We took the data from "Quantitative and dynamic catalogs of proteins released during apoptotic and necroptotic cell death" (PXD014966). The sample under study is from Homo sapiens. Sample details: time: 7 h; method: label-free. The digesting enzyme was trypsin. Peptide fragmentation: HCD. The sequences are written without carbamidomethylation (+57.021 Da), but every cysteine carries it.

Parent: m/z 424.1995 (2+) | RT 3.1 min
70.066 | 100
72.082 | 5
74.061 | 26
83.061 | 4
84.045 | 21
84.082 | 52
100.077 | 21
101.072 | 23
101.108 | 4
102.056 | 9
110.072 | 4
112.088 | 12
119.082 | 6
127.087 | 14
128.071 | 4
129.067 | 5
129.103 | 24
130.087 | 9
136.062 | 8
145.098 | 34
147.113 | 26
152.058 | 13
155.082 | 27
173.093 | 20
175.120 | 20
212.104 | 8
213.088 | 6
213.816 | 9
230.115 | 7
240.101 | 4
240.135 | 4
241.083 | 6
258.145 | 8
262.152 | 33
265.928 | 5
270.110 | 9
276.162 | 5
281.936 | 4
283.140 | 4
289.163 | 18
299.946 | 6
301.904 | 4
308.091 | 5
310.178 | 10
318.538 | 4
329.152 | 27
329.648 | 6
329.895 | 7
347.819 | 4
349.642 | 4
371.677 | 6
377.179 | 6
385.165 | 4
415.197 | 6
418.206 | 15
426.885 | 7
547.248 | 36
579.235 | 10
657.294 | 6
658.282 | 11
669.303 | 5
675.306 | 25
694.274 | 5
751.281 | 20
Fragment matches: y4 at 547.248, a2 at 145.098, y5-18(2+) at 329.152, b2-18 at 155.082, immonium T at 74.061, y5 at 675.306, immonium Q at 101.072, immonium E-18 at 84.045, y1 at 175.120, b2 at 173.093, y2 at 289.163, y3 at 418.206, immonium R-17 at 112.088, y5-17 at 658.282, immonium E at 102.056, y5-18 at 657.294, y5-17(2+) at 329.648, parent-18(2+) at 415.197, b3-18 at 283.140
ID: ATQEENR
Assignment confidence: 99%
Elemental formula: C32H54N12O15; Calculated monoisotopic mass: 846.3832 Da; Bonds covered: 5 of 6; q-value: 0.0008; Source protein: Transforming acidic coiled-coil-containing protein 3 (TACC3, Q9Y6A5); Location: 650-656; Taxon: Homo sapiens; Neutral mass: 846.384 Da; Order not fixed by the main ion series: A1-T2